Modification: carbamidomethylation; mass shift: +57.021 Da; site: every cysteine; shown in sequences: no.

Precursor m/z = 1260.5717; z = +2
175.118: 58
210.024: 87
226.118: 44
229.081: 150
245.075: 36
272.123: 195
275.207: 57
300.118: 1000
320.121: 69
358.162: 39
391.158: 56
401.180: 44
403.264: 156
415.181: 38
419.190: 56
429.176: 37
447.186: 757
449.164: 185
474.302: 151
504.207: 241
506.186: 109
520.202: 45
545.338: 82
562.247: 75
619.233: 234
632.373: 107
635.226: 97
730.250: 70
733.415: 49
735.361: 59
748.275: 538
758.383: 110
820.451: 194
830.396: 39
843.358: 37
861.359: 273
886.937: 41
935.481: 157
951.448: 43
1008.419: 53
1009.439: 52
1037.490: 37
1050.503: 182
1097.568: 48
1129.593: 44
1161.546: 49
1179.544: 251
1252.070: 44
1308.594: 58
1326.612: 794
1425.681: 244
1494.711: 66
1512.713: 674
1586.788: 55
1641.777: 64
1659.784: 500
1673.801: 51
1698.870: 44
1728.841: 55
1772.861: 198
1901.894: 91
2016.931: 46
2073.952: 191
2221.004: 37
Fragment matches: [(275.21, "y2"), (403.26, "y4"), (474.30, "y5"), (545.34, "y6"), (632.37, "y7"), (733.42, "y8"), (820.45, "y9"), (935.48, "y10"), (1050.50, "y11"), (1179.54, "y12"), (1326.61, "y13"), (1425.68, "y14"), (1512.71, "y15"), (1659.78, "y16"), (830.40, "y16 2+"), (1772.86, "y17"), (886.94, "y17 2+"), (1901.89, "y18"), (951.45, "y18 2+"), (2016.93, "y19"), (2073.95, "y20"), (2221.00, "y21"), (229.08, "b2"), (300.12, "b3"), (447.19, "b4"), (504.21, "b5"), (619.23, "b6"), (748.28, "b7"), (861.36, "b8"), (1008.42, "b9"), (1308.59, "y13-H2O"), (1494.71, "y15-H2O"), (1641.78, "y16-H2O"), (429.18, "b4-H2O"), (272.12, "a3"), (419.19, "a4"), (245.08, "int. DE"), (320.12, "int. FGD"), (358.16, "int. DEL"), (391.16, "int. DAFG"), (415.18, "int. GDEL"), (449.16, "int. FGDE"), (1009.44, "b9 M+1")]
Possible peptides:
1. (ac)-ADAFGDELFSVFEDDSTSAAGAKK	99%
Mods: acetylation on the N-terminus
Elemental formula: C110H162N26O42
Error: -2.0 ppm
Matched intensity: 87%
Protein's organism: Mus musculus
Precursor neutral mass: 2519.129 Da
Order not shown by the fragments: A1-D2, G21-A22

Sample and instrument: Biological source: Mus musculus. Sample details: strain: E14TG2a embryonic stem cells; material: nuclear extract; genotype: 3xHA-E2F6 expressing; treatment: anti-HA immunoprecipitation. MS/MS acquired on Q Exactive Plus.